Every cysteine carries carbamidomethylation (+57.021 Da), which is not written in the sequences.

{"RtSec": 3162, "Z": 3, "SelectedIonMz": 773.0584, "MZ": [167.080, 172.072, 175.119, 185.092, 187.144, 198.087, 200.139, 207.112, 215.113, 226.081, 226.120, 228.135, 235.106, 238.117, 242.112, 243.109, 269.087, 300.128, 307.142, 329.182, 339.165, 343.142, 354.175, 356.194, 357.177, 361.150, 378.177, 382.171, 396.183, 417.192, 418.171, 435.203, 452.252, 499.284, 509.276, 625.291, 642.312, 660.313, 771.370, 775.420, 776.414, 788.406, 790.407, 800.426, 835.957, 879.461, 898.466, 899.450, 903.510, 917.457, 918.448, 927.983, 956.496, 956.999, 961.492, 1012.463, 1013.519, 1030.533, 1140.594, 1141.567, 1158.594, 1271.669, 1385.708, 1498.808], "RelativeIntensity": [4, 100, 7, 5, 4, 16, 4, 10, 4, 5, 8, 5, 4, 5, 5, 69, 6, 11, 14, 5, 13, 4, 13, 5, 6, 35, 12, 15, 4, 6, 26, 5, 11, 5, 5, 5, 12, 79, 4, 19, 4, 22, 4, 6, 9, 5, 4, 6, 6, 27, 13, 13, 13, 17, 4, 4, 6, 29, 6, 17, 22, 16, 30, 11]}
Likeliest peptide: GNAYGPSATINIQIEKPQQCK 99%
Modified residues: only the fixed ones
Chemical formula: C99H161N29O33S
Share of listed intensity explained: 74%
Protein match: Uncharacterized protein (DPMN_083226, A0A9D4BI20)
Position in protein: 212-232
Order not shown by the fragments: G1-N2, P17-Q18, C20-K21
Fragment ions: 307.142 y2, 435.203 y3, 660.313 y5, 788.406 y6, 917.457 y7, 1030.533 y8, 1158.594 y9, 1271.669 y10, 1385.708 y11, 1498.808 y12, 800.426 y13(2+), 835.957 y14(2+), 879.461 y15(2+), 927.983 y16(2+), 956.496 y17(2+), 172.072 b2, 243.109 b3, 417.192 y3-H2O, 418.171 y3-NH3, 771.370 y6-NH3, 899.450 y7-H2O, 1013.519 y8-NH3, 1140.594 y9-H2O, 226.081 b3-NH3, 1141.567 b12-H2O, 215.113 a3, 167.080 int. PS-H2O, 185.092 int. PS, 200.139 int. IN-CO, 207.112 int. AY-CO, 226.120 int. PQ, 228.135 int. IN, 235.106 int. AY, 242.112 int. GPS, 329.182 int. TIN, 354.175 int. PQQ, 356.194 int. NIQ, 357.177 int. PSAT, 499.284 int. QIEK, 956.999 y17(2+) M+1

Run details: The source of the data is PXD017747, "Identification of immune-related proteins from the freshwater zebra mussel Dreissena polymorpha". The sample was prepared from Dreissena polymorpha. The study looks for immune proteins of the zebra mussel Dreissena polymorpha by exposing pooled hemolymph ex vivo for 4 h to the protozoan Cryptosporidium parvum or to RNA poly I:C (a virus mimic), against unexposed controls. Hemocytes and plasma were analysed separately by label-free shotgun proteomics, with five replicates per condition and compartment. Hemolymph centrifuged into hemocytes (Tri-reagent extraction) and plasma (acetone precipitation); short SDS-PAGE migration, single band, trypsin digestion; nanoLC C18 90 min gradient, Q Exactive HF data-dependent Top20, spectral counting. Protease for the digest: trypsin. Spectrometer: Q Exactive HF.